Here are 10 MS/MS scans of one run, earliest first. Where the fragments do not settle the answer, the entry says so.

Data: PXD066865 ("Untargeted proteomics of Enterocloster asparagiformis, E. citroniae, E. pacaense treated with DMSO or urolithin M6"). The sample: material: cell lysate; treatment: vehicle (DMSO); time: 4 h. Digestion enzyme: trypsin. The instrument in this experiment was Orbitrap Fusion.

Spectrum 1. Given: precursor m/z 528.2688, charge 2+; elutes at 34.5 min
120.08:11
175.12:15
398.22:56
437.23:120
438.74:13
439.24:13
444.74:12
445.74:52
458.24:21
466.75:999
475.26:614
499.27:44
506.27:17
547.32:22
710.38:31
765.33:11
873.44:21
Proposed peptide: [Acetyl]-M[Oxidation]RYTITGR
Estimated probability: 0.85
Also possible: none close
Monoisotopic mass: 1054.5230 Da | Precursor mass error: +0.1 ppm | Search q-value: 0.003 | Order taken from the database: M1-R2, T4-G7
Assignments:
175.12	y1
547.32	y5
710.38	y6

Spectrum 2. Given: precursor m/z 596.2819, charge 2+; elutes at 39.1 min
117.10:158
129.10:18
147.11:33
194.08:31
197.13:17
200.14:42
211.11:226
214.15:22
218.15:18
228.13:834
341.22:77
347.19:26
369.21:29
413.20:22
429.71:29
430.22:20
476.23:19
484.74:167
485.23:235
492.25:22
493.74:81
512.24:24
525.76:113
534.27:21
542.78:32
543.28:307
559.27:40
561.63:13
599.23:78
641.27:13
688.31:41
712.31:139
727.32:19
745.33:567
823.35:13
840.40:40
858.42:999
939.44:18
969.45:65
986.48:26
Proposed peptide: none found

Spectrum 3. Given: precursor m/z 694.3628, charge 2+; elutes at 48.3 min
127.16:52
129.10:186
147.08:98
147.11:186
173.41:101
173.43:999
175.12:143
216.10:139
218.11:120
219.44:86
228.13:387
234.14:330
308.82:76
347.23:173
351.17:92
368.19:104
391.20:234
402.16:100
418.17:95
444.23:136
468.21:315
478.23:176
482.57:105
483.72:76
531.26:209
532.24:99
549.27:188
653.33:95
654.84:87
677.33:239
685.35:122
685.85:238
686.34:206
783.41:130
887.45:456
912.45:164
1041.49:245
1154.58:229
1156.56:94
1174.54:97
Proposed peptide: RQQQLEEELSK
Estimated probability: 0.85
Also possible: none close
Monoisotopic mass: 1386.7103 Da | Precursor mass error: +0.5 ppm | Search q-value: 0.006 | Order taken from the database: R1-E6
Assignments:
129.10	y1-18
147.11	y1
234.14	y2
347.23	y3
685.35	p-18(2+)
685.85	p-17(2+)
783.41	b6
912.45	b7
1041.49	b8
1154.58	b9

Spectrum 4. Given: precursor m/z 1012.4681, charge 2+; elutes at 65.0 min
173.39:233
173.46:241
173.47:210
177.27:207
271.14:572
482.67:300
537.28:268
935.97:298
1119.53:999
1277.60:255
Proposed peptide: AAQISM[Oxidation]EGTPVDENM[Oxidation]AISK
Estimated probability: 0.60
Also possible: none close
Assignments:
271.14	b3
1119.53	y10
1277.60	y12

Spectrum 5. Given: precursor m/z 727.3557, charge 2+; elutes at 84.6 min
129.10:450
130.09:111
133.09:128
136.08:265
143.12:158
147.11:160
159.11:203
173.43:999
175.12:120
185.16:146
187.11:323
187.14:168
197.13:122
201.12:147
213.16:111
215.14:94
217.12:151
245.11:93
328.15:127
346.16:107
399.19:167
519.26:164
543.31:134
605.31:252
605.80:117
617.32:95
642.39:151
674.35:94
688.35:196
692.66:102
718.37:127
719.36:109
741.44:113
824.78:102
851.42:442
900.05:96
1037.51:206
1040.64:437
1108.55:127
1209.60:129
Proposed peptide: none found

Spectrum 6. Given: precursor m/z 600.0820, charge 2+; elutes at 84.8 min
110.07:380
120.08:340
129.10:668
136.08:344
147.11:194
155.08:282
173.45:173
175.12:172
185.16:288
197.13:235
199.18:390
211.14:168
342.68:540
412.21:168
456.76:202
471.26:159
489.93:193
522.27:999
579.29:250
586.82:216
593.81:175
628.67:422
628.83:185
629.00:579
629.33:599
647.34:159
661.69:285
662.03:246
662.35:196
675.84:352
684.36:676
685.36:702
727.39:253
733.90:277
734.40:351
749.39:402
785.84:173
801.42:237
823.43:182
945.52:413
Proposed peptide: not identified

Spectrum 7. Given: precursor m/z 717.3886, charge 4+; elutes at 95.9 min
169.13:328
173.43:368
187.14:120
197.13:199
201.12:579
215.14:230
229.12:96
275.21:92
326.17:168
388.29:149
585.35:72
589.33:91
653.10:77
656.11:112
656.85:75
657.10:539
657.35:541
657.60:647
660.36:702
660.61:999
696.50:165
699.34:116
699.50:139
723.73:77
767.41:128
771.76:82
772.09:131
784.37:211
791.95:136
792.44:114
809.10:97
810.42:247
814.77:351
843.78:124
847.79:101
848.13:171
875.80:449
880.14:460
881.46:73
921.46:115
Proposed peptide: DLPVEMTIEQKDGQIIVSRPNDLKK
Estimated probability: 0.90
Also possible: none close
Monoisotopic mass: 2865.5270 Da | Precursor mass error: -0.6 ppm | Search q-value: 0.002 | Protein: Large ribosomal subunit protein uL6 (rplF, A0A3E2V8L0) | Order taken from the database: D1-L2, M6-K11, D12-I15, I16-D22
Assignments:
201.12	a2
229.12	b2
275.21	y2
326.17	b3
388.29	y3
585.35	y10(2+)
660.36	y23(4+)
660.61	y23(4+) M+1
771.76	y20(3+)
772.09	y20(3+) M+1
784.37	b14-17(2+)
791.95	y14(2+)
814.77	y21(3+)
847.79	y22(3+)
848.13	y22(3+) M+1
880.14	y23(3+)

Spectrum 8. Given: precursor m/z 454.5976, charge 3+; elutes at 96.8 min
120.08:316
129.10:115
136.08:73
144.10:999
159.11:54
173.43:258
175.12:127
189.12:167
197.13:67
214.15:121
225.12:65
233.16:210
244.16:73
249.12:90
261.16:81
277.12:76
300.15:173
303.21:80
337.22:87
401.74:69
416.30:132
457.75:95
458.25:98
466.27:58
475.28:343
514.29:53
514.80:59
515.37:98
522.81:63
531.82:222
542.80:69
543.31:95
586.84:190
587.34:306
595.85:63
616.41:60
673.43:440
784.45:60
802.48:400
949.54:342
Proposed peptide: LFIDAEKELRK
Estimated probability: 0.75
Also possible: none close
Assignments:
120.08	imm F
129.10	y1-18
233.16	a2
261.16	b2
300.15	IDA internal
303.21	y2
337.22	y5(2+)
401.74	y6(2+)
416.30	y3
542.80	y9-17(2+)
673.43	y5
802.48	y6

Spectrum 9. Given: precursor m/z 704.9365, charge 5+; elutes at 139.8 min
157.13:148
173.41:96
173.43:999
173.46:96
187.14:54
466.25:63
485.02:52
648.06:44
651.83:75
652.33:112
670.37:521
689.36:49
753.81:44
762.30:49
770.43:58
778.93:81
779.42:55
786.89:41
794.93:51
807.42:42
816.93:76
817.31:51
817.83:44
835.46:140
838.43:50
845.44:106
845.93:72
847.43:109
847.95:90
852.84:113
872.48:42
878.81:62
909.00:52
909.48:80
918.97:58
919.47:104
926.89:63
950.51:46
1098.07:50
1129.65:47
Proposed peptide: no reliable match

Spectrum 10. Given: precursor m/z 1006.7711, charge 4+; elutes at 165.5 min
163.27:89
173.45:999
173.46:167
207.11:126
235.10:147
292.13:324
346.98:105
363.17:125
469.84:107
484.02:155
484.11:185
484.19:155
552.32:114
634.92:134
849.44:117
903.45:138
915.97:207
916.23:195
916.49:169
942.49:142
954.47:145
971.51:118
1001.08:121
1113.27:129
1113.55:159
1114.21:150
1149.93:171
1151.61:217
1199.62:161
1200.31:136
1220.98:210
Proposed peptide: unassigned